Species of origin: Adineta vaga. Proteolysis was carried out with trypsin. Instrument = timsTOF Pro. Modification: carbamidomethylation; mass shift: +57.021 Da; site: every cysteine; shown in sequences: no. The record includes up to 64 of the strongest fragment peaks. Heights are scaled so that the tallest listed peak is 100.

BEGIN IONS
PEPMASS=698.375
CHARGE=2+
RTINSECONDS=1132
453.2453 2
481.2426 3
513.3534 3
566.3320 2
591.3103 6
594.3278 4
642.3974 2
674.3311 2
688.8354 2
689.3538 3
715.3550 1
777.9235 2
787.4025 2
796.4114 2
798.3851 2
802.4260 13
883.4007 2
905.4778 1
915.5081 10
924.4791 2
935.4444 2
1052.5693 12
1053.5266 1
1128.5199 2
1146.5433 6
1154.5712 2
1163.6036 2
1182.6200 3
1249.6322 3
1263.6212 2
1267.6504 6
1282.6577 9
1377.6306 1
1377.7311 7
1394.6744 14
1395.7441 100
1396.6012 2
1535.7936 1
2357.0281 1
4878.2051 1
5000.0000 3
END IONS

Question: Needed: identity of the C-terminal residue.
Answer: Lysine [K].

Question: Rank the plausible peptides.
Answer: ITEHLCEPLRK 99%

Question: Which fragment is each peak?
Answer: a4 at 453.2453 | b4 at 481.2426 | y4 at 513.3534 | a5 at 566.3320 | y9++ at 591.3103 | b5 at 594.3278 | y5 at 642.3974 | y6 at 802.4260 | b7 at 883.4007 | y7 at 915.5081 | y8 at 1052.5693 | y9-H2O at 1163.6036 | b10 at 1249.6322 | y10 at 1282.6577 | p at 1395.7441

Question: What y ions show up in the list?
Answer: y4, y5, y6, y7, y8, y9 and y10.